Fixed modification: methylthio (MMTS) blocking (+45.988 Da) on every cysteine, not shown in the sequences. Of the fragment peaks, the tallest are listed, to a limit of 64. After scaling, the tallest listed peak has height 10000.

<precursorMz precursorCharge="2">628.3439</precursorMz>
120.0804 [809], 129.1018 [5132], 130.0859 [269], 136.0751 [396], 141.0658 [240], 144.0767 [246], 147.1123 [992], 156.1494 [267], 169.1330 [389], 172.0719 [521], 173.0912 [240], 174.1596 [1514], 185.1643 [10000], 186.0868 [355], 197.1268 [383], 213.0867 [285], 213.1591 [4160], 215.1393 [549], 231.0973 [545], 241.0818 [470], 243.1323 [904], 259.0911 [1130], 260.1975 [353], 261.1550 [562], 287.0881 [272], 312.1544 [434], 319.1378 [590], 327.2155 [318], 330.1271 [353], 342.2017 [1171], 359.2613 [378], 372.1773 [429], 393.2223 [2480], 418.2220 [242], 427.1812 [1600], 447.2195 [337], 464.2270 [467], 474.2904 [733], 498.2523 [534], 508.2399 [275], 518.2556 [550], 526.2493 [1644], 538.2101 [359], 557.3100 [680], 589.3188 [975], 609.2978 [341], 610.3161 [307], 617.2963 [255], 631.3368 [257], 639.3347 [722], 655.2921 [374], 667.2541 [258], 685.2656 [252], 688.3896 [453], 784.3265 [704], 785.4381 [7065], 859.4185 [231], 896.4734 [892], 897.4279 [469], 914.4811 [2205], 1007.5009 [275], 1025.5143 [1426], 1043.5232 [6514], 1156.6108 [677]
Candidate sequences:
1) VIEEPVDDVIK, high
Theoretical neutral mass: 1254.6707 Da | Error: +2.0 ppm | Intensity explained: 81% | Backbone bonds with an ion: 10 of 10
Labelled peaks: 147.1123 y1, 260.1975 y2, 359.2613 y3, 474.2904 y4, 589.3188 y5, 688.3896 y6, 785.4381 y7, 393.2223 y7 2+, 914.4811 y8, 1043.5232 y9, 1156.6108 y10, 213.1591 b2, 342.2017 b3, 897.4279 b8, 129.1018 y1-H2O, 130.0859 y1-NH3, 896.4734 y8-H2O, 1025.5143 y9-H2O, 185.1643 a2, 169.1330 int. PV-CO, 197.1268 int. PV, 215.1393 int. IE-CO, 231.0973 int. EE-CO, 241.0818 int. EE-H2O, 243.1323 int. IE, 259.0911 int. EE, 312.1544 int. PVD, 330.1271 int. VDD, 372.1773 int. IEE, 427.1812 int. PVDD, 526.2493 int. PVDDV, 639.3347 int. PVDDVI

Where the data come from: Digestion: trypsin. The experiment used HCD for fragmentation.